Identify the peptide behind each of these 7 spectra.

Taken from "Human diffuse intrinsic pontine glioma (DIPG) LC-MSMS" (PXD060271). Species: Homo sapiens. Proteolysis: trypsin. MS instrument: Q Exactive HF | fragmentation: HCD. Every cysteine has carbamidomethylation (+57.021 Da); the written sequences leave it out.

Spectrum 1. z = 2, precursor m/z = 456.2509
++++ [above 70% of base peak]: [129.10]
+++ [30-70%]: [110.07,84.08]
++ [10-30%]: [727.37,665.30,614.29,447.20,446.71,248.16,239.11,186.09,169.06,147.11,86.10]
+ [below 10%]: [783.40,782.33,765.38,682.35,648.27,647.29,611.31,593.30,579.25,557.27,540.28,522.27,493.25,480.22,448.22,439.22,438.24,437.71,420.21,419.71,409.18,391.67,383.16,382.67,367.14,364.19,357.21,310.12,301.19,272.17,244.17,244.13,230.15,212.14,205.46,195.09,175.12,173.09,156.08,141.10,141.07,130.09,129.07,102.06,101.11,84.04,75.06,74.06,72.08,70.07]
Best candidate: KTRYDTK
Confidence: high, 90%
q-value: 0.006; Neutral mass: 910.487 Da
Peak annotations:
mz,ion
74.06,Imm-T
84.08,Imm-K-17
101.11,a1
129.10,y1-18
130.09,y1-17
147.11,y1
212.14,b2-18
230.15,b2
248.16,y2
682.35,y5
765.38,b6
783.40,y6

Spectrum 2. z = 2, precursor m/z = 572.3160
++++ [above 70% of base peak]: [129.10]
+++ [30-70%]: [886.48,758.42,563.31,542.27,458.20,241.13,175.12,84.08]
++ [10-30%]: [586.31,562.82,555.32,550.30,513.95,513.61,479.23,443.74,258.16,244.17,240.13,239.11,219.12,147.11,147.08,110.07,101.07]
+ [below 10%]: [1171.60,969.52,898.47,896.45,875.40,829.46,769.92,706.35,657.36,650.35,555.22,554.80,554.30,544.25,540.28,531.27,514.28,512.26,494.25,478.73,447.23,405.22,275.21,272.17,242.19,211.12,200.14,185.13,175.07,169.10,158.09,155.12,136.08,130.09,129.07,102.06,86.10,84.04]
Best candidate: TRPSAAATAAAR
Confidence: high, 90%
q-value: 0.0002; Neutral mass: 1142.617 Da
Peak annotations:
mz,ion
158.09,y1-17
175.12,y1
241.13,b2-17
258.16,b2
405.22,b9-18^2+
443.74,y10^2+
563.31,precursor-18^2+
886.48,y10
898.47,b10
969.52,b11

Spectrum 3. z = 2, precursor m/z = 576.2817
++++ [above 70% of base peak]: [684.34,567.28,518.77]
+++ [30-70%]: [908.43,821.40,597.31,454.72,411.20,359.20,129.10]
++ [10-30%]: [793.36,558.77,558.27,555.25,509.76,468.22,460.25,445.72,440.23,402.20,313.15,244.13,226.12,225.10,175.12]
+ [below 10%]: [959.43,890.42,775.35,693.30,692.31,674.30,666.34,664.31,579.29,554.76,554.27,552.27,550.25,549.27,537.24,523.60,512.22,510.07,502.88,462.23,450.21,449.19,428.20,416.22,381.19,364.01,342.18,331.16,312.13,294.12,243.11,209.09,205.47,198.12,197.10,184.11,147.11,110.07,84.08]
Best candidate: DKSHSHTPSR
Confidence: very high, 99%
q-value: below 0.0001; Neutral mass: 1150.549 Da
Peak annotations:
mz,ion
84.08,Imm-K-17
110.07,Imm-H
175.12,y1
197.10,SH-28 internal
225.10,SH internal
226.12,b2-18
244.13,b2
294.12,SHS-18 internal
312.13,SHS internal
313.15,b3-18
331.16,b3
342.18,y3-17
359.20,y3
402.20,y7-18^2+
411.20,y7^2+
440.23,a4
449.19,SHSH internal
450.21,b4-18
454.72,y8^2+
460.25,y4
468.22,b4
509.76,y9-18^2+
518.77,y9^2+
537.24,b5-18
555.25,b5
567.28,precursor-18^2+
597.31,y5
666.34,y6-18
674.30,b6-18
684.34,y6
692.31,b6
775.35,b7-18
793.36,b7
821.40,y7
890.42,b8
908.43,y8
959.43,b9-18

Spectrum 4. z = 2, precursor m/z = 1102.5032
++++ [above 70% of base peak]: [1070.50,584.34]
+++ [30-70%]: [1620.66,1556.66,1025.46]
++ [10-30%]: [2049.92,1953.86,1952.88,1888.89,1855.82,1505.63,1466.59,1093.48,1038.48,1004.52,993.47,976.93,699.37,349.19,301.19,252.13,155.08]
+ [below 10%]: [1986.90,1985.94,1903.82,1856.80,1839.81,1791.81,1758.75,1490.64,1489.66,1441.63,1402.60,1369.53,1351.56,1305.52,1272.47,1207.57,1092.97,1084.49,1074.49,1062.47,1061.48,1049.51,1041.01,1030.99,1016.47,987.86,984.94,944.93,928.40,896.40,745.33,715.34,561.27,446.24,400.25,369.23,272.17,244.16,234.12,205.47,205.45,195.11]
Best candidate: GPPPPPGDENREM[Oxidation]DDPSVGPK
Confidence: very high, 99%
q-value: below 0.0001; Neutral mass: 2202.992 Da
Peak annotations:
mz,ion
155.08,b2
195.11,PP internal
234.12,b3-18
244.16,y2
252.13,b3
301.19,y3
349.19,b4
400.25,y4
446.24,b5
561.27,PPPPGD internal
584.34,y6
699.37,y7
715.34,b8
745.33,y13^2+
928.40,y17^2+
944.93,y18-64^2+
976.93,y18^2+
993.47,y19-64^2+
1016.47,y19-18^2+
1025.46,y19^2+
1070.50,precursor-64^2+
1093.48,precursor-18^2+
1441.63,b14-64
1489.66,y13
1505.63,b14
1556.66,b15-64
1620.66,b15
1758.75,y16
1791.81,y17-64
1839.81,b18-64
1855.82,y17
1903.82,b18
1952.88,y18
2049.92,y19

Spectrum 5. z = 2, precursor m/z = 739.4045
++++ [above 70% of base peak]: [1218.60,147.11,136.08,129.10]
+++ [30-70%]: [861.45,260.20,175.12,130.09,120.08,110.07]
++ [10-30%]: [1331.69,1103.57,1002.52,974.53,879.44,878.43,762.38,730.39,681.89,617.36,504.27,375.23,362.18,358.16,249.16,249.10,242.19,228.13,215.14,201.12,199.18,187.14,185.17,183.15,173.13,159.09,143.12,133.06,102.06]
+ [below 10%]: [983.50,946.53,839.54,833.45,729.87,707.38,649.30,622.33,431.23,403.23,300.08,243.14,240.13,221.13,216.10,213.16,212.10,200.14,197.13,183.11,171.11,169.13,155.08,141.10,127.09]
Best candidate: DRDVYLVIEDLK
Confidence: very high, 99%
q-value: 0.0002; Neutral mass: 1476.794 Da
Peak annotations:
mz,ion
102.06,Imm-E
129.10,y1-18
130.09,y1-17
136.08,Imm-Y
147.11,y1
185.17,LV-28 internal
213.16,LV internal
215.14,IE-28 internal
242.19,y2-18
243.14,IE internal
260.20,y2
358.16,IED internal
375.23,y3
431.23,b7^2+
504.27,y4
617.36,y5
649.30,b5
681.89,y11^2+
730.39,precursor-18^2+
762.38,b6
833.45,a7
861.45,b7
946.53,a8
974.53,b8
1103.57,b9
1218.60,b10
1331.69,b11

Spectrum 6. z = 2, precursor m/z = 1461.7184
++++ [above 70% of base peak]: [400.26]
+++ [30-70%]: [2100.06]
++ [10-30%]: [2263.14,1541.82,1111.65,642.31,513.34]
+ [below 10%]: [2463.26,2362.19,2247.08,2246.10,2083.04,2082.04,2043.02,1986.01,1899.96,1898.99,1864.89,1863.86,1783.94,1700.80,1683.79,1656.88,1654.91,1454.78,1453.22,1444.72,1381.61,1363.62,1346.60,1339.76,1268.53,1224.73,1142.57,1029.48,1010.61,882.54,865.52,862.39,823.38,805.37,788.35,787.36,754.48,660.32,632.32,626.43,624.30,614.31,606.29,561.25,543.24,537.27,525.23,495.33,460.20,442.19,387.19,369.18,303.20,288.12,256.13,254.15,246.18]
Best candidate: SSVGETVYGGSDELSDDITQQQLLPGVK
Confidence: very high, 99%
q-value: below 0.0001; Neutral mass: 2921.422 Da
Peak annotations:
mz,ion
246.18,y2
254.15,PGV internal
256.13,b3-18
288.12,GET internal
303.20,y3
387.19,VGET internal
400.26,y4
442.19,b5-18
460.20,b5
513.34,y5
543.24,b6-18
561.25,b6
626.43,y6
632.32,a7
642.31,b7-18
660.32,b7
754.48,y7
805.37,b8-18
823.38,b8
862.39,b9-18
865.52,y8-17
882.54,y8
1010.61,y9
1111.65,y10
1224.73,y11
1268.53,b13
1339.76,y12
1363.62,b14-18
1381.61,b14
1453.22,precursor-17^2+
1454.78,y13
1541.82,y14
1654.91,y15
1783.94,y16
1898.99,y17
1986.01,y18
2043.02,y19
2082.04,y20-18
2083.04,y20-17
2100.06,y20
2246.10,y21-17
2263.14,y21
2362.19,y22
2463.26,y23

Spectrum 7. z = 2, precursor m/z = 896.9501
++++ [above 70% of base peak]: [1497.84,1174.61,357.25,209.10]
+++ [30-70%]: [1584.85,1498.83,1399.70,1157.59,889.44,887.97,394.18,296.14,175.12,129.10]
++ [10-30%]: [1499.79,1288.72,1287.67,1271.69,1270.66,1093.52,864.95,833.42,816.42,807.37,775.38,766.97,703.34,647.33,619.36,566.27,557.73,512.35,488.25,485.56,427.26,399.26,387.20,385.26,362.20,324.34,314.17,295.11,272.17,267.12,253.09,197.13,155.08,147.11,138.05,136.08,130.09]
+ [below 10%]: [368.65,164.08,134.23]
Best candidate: M[Oxidation]FVELNNLLNTTPDR
Confidence: very high, 99%
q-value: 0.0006; Neutral mass: 1791.886 Da
Peak annotations:
mz,ion
175.12,y1
267.12,a2
295.11,b2
387.20,y3
394.18,b3
488.25,y4
703.34,y6
816.42,y7
864.95,precursor-64^2+
1157.59,y10
1270.66,y11
1399.70,y12